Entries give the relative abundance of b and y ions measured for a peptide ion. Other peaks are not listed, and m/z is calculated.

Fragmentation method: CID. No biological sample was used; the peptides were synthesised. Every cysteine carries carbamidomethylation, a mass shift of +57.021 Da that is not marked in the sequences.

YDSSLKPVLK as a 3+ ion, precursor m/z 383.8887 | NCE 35
mz: 130.602, I: 20, id: y2++ / mz: 147.113, I: 60, id: y1+ / mz: 228.663, I: 80, id: y4++ / mz: 260.197, I: 10, id: y2+ / mz: 279.098, I: 130, id: b2+ /
mz: 347.674, I: 30, id: b6++ / mz: 349.252, I: 30, id: y6++ / mz: 359.265, I: 10, id: y3+ / mz: 366.130, I: 30, id: b3+ / mz: 392.768, I: 40, id: y7++ /
mz: 436.284, I: 590, id: y8++ / mz: 456.318, I: 170, id: y4+ / mz: 493.798, I: 1000, id: y9++ / mz: 502.277, I: 20, id: b9++ / mz: 566.246, I: 30, id: b5+ /
mz: 584.413, I: 20, id: y5+ / mz: 697.497, I: 10, id: y6+ / mz: 890.462, I: 20, id: b8+

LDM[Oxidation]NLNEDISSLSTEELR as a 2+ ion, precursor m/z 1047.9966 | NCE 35
mz: 376.154, I: 10, id: b3+ / mz: 417.246, I: 70, id: y3+ / mz: 490.197, I: 60, id: b4+ / mz: 546.288, I: 70, id: y4+ / mz: 603.281, I: 80, id: b5+ /
mz: 647.336, I: 200, id: y5+ / mz: 717.324, I: 50, id: b6+ / mz: 734.368, I: 810, id: y6+ / mz: 746.860, I: 20, id: y13++ / mz: 846.366, I: 150, id: b7+ /
mz: 847.452, I: 240, id: y7+ / mz: 933.941, I: 60, id: y16++ / mz: 934.484, I: 440, id: y8+ / mz: 961.393, I: 120, id: b8+ / mz: 991.455, I: 10, id: y17++ /
mz: 1021.516, I: 1000, id: y9+ / mz: 1074.477, I: 140, id: b9+ / mz: 1134.600, I: 220, id: y10+ / mz: 1161.509, I: 90, id: b10+ / mz: 1248.541, I: 30, id: b11+ /
mz: 1249.627, I: 320, id: y11+ / mz: 1361.625, I: 170, id: b12+ / mz: 1378.670, I: 170, id: y12+ / mz: 1448.657, I: 40, id: b13+ / mz: 1492.713, I: 340, id: y13+ /
mz: 1549.705, I: 20, id: b14+ / mz: 1605.797, I: 50, id: y14+ / mz: 1678.748, I: 30, id: b15+ / mz: 1719.840, I: 60, id: y15+ / mz: 1807.790, I: 10, id: b16+ /
mz: 1920.874, I: 30, id: b17+

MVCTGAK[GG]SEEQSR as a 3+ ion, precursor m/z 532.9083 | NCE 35
mz: 231.116, I: 80, id: b2+ / mz: 262.151, I: 20, id: y2+ / mz: 368.167, I: 10, id: y6++ / mz: 390.210, I: 30, id: y3+ / mz: 391.147, I: 50, id: b3+ /
mz: 431.699, I: 10, id: b7++ / mz: 489.236, I: 90, id: y7++ / mz: 492.194, I: 20, id: b4+ / mz: 519.252, I: 50, id: y4+ / mz: 524.755, I: 30, id: y8++ /
mz: 553.265, I: 80, id: y9++ / mz: 603.789, I: 180, id: y10++ / mz: 620.253, I: 20, id: b6+ / mz: 648.295, I: 30, id: y5+ / mz: 683.804, I: 1000, id: y11++ /
mz: 733.339, I: 210, id: y12++ / mz: 735.327, I: 90, id: y6+

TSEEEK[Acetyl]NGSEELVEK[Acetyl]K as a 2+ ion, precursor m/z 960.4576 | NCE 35
mz: 317.218, I: 290, id: y2+ / mz: 318.130, I: 60, id: b3+ / mz: 446.261, I: 990, id: y3+ / mz: 447.172, I: 250, id: b4+ / mz: 530.780, I: 20, id: y9++ /
mz: 545.329, I: 570, id: y4+ / mz: 576.215, I: 120, id: b5+ / mz: 658.413, I: 380, id: y5+ / mz: 672.854, I: 60, id: y11++ / mz: 688.297, I: 20, id: b12++ /
mz: 737.375, I: 50, id: y12++ / mz: 737.831, I: 40, id: b13++ / mz: 746.320, I: 250, id: b6+ / mz: 787.456, I: 340, id: y6+ / mz: 802.352, I: 190, id: b14++ /
mz: 860.363, I: 270, id: b7+ / mz: 866.418, I: 220, id: y14++ / mz: 887.405, I: 40, id: b15++ / mz: 909.934, I: 20, id: y15++ / mz: 916.499, I: 380, id: y7+ /
mz: 917.385, I: 260, id: b8+ / mz: 1003.531, I: 300, id: y8+ / mz: 1004.417, I: 220, id: b9+ / mz: 1060.552, I: 780, id: y9+ / mz: 1133.459, I: 110, id: b10+ /
mz: 1174.595, I: 1000, id: y10+ / mz: 1262.502, I: 160, id: b11+ / mz: 1344.701, I: 370, id: y11+ / mz: 1375.586, I: 290, id: b12+ / mz: 1473.743, I: 180, id: y12+ /
mz: 1474.654, I: 710, id: b13+ / mz: 1602.786, I: 40, id: y13+ / mz: 1603.697, I: 200, id: b14+ / mz: 1773.802, I: 140, id: b15+

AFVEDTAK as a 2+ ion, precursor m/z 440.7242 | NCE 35
mz: 218.150, I: 10, id: y2+ / mz: 219.113, I: 350, id: b2+ / mz: 318.181, I: 100, id: b3+ / mz: 319.198, I: 30, id: y3+ / mz: 405.206, I: 70, id: y7++ /
mz: 434.225, I: 50, id: y4+ / mz: 562.251, I: 10, id: b5+ / mz: 563.267, I: 330, id: y5+ / mz: 662.336, I: 1000, id: y6+ / mz: 663.298, I: 260, id: b6+

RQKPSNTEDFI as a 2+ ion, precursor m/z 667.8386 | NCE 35
mz: 279.170, I: 50, id: y2+ / mz: 285.167, I: 110, id: b2+ / mz: 299.177, I: 40, id: b5++ / mz: 356.198, I: 20, id: b6++ / mz: 394.197, I: 30, id: y3+ /
mz: 406.722, I: 10, id: b7++ / mz: 413.262, I: 390, id: b3+ / mz: 471.244, I: 100, id: b8++ / mz: 510.315, I: 50, id: b4+ / mz: 523.240, I: 20, id: y4+ /
mz: 525.759, I: 20, id: y9++ / mz: 528.757, I: 1000, id: b9++ / mz: 589.788, I: 110, id: y10++ / mz: 597.347, I: 30, id: b5+ / mz: 602.291, I: 700, id: b10++ /
mz: 624.288, I: 120, id: y5+ / mz: 711.390, I: 70, id: b6+ / mz: 812.437, I: 40, id: b7+ / mz: 922.415, I: 250, id: y8+ / mz: 941.480, I: 60, id: b8+ /
mz: 1056.507, I: 160, id: b9+

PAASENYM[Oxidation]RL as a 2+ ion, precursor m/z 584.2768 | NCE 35
mz: 169.097, I: 140, id: b2+ / mz: 240.134, I: 333, id: b3+ / mz: 288.203, I: 211, id: y2+ / mz: 327.166, I: 140, id: b4+ / mz: 421.197, I: 18, id: y6++ /
mz: 435.238, I: 298, id: y3+ / mz: 456.209, I: 228, id: b5+ / mz: 464.713, I: 35, id: y7++ / mz: 500.232, I: 88, id: y8++ / mz: 518.729, I: 737, id: b9++ /
mz: 535.750, I: 105, id: y9++ / mz: 570.252, I: 70, id: b6+ / mz: 598.302, I: 263, id: y4+ / mz: 712.345, I: 579, id: y5+ / mz: 733.315, I: 70, id: b7+ /
mz: 841.387, I: 368, id: y6+ / mz: 880.351, I: 53, id: b8+ / mz: 928.419, I: 737, id: y7+ / mz: 999.456, I: 1000, id: y8+ / mz: 1070.494, I: 263, id: y9+

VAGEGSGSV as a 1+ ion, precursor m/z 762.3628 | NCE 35
mz: 349.172, I: 60, id: y4+ / mz: 357.177, I: 50, id: b4+ / mz: 406.193, I: 230, id: y5+ / mz: 414.198, I: 70, id: b5+ / mz: 501.230, I: 100, id: b6+ /
mz: 535.236, I: 130, id: y6+ / mz: 558.252, I: 110, id: b7+ / mz: 592.257, I: 1000, id: y7+ / mz: 645.284, I: 450, id: b8+ / mz: 663.294, I: 160, id: y8+

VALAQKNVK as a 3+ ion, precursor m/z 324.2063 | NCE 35
mz: 147.113, I: 20, id: y1+ / mz: 171.113, I: 80, id: b2+ / mz: 246.181, I: 810, id: y2+ / mz: 284.197, I: 10, id: b3+ / mz: 306.197, I: 1000, id: b6++ /
mz: 308.692, I: 60, id: y5++ / mz: 344.211, I: 70, id: y6++ / mz: 355.234, I: 10, id: b4+ / mz: 360.224, I: 20, id: y3+ / mz: 363.219, I: 20, id: b7++ /
mz: 400.753, I: 740, id: y7++ / mz: 412.753, I: 50, id: b8++ / mz: 436.272, I: 870, id: y8++

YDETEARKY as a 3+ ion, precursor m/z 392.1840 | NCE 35
mz: 182.081, I: 60, id: y1+ / mz: 233.642, I: 30, id: y3++ / mz: 269.161, I: 240, id: y4++ / mz: 279.098, I: 220, id: b2+ / mz: 310.176, I: 10, id: y2+ /
mz: 333.682, I: 20, id: y5++ / mz: 384.206, I: 160, id: y6++ / mz: 408.140, I: 10, id: b3+ / mz: 448.727, I: 600, id: y7++ / mz: 466.277, I: 10, id: y3+ /
mz: 497.235, I: 150, id: b8++ / mz: 506.241, I: 1000, id: y8++ / mz: 537.314, I: 20, id: y4+ / mz: 638.230, I: 20, id: b5+

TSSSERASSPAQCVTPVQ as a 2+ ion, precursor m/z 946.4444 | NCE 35
mz: 343.198, I: 510, id: y3+ / mz: 444.245, I: 320, id: y4+ / mz: 543.314, I: 30, id: y5+ / mz: 703.344, I: 150, id: y6+ / mz: 719.332, I: 20, id: b7+ /
mz: 724.825, I: 50, id: b14++ / mz: 765.372, I: 30, id: y14++ / mz: 775.349, I: 150, id: b15++ / mz: 806.364, I: 150, id: b8+ / mz: 808.888, I: 30, id: y15++ /
mz: 823.876, I: 30, id: b16++ / mz: 831.403, I: 50, id: y7+ / mz: 852.404, I: 40, id: y16++ / mz: 873.410, I: 730, id: b17++ / mz: 893.396, I: 750, id: b9+ /
mz: 895.921, I: 50, id: y17++ / mz: 902.440, I: 40, id: y8+ / mz: 999.493, I: 500, id: y9+ / mz: 1061.486, I: 120, id: b11+ / mz: 1086.525, I: 100, id: y10+ /
mz: 1189.544, I: 290, id: b12+ / mz: 1349.575, I: 30, id: b13+ / mz: 1448.643, I: 440, id: b14+ / mz: 1549.691, I: 1000, id: b15+

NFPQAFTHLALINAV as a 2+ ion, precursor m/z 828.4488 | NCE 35
mz: 303.166, I: 210, id: y3+ / mz: 416.250, I: 60, id: y4+ / mz: 529.334, I: 60, id: y5+ / mz: 564.285, I: 30, id: b10++ / mz: 620.827, I: 210, id: b11++ /
mz: 677.369, I: 340, id: b12++ / mz: 697.893, I: 200, id: y13++ / mz: 705.336, I: 30, id: b6+ / mz: 713.456, I: 70, id: y7+ / mz: 734.391, I: 160, id: b13++ /
mz: 769.909, I: 690, id: b14++ / mz: 771.427, I: 40, id: y14++ / mz: 806.383, I: 70, id: b7+ / mz: 951.562, I: 20, id: y9+ / mz: 1056.526, I: 20, id: b9+ /
mz: 1098.631, I: 20, id: y10+ / mz: 1127.563, I: 170, id: b10+ / mz: 1240.647, I: 240, id: b11+ / mz: 1353.731, I: 1000, id: b12+ / mz: 1394.779, I: 20, id: y13+

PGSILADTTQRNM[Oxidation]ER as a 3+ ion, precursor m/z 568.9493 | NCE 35
mz: 242.114, I: 90, id: b3+ / mz: 355.198, I: 80, id: b4+ / mz: 451.197, I: 20, id: y3+ / mz: 468.282, I: 80, id: b5+ / mz: 475.727, I: 20, id: y7++ /
mz: 526.251, I: 310, id: y8++ / mz: 539.319, I: 40, id: b6+ / mz: 583.765, I: 140, id: y9++ / mz: 619.283, I: 630, id: y10++ / mz: 654.346, I: 100, id: b7+ /
mz: 675.825, I: 1000, id: y11++ / mz: 701.343, I: 20, id: b13++ / mz: 732.367, I: 220, id: y12++ / mz: 765.865, I: 20, id: b14++ / mz: 775.883, I: 610, id: y13++ /
mz: 804.394, I: 440, id: y14++